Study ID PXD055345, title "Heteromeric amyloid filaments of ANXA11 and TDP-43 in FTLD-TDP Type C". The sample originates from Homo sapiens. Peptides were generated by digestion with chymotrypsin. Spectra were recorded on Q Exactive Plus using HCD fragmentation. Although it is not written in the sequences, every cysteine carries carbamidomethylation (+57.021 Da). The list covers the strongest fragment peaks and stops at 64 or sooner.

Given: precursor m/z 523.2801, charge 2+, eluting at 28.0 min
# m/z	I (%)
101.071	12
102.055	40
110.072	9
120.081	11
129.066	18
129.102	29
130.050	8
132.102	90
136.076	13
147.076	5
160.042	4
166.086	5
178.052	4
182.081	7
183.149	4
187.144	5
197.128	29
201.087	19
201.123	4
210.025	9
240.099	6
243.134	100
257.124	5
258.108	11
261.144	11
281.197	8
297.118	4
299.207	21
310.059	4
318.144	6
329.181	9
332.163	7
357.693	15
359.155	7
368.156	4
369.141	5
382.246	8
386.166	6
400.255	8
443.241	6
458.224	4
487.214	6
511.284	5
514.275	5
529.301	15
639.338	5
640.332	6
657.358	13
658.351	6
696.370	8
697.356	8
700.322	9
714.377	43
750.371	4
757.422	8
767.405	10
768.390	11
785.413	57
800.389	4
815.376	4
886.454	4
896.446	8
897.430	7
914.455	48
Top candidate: KAVTEQGAEL, near certain
Precursor mass error: +0.5 ppm; Backbone bonds with an ion: 7 of 9; Protein match: 14-3-3 protein theta (YWHAQ, P27348); Residues: 27-36; Termini: one end was not made by the enzyme; Order taken from the database: K1-V3
Assignments:
y1 132.102
y2 261.144
b3 299.207
b4 400.255
b5 529.301
b6 657.358
b6²⁺ 329.181
b7 714.377
b7²⁺ 357.693
b8 785.413
b9 914.455
y2-H2O 243.134
b3-H2O 281.197
b4-H2O 382.246
b5-H2O 511.284
b6-NH3 640.332
b7-H2O 696.370
b7-NH3 697.356
b8-H2O 767.405
b8-NH3 768.390
b9-H2O 896.446
b9-NH3 897.430
a8 757.422
precursor-H2O²⁺ 514.275
GA internal 129.066
AE internal 201.087
VT internal 201.123
EQ-H2O internal 240.099
QGA internal 257.124
EQ internal 258.108
TEQ internal 359.155
EQGA internal 386.166
VTEQ internal 458.224
immonium Q 101.071
immonium E 102.055